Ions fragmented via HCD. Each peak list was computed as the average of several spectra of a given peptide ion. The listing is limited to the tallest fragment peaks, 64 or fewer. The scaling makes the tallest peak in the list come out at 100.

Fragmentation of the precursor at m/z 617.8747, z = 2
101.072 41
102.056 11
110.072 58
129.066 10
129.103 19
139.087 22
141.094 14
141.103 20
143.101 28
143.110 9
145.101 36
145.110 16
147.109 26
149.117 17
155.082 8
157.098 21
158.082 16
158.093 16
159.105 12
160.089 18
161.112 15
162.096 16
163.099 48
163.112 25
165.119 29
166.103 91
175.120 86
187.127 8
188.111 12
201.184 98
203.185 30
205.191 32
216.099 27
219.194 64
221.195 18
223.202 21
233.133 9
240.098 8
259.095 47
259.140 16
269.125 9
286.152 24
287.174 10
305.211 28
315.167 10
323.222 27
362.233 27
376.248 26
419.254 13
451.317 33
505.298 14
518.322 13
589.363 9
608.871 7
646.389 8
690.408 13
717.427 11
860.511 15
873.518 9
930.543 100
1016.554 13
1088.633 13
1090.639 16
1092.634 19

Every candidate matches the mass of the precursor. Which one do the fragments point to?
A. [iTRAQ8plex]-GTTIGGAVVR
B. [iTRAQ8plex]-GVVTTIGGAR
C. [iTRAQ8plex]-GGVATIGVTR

The peptide is [iTRAQ8plex]-GGVATIGVTR (C). Count the b and y ions that match: 3 for A, 3 for B and 10 for C.

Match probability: 99%
Assigned peaks: y_1 175.120; y_6 646.389; y_7 717.427; y_9 873.518; b_1 362.233; b_2 419.254; b_3 518.322; b_4 589.363; b_5 690.408; b_7 860.511; y_1-NH3 158.093; y_2-NH3 259.140; p-H2O 2+ 608.871; whole tag 305.211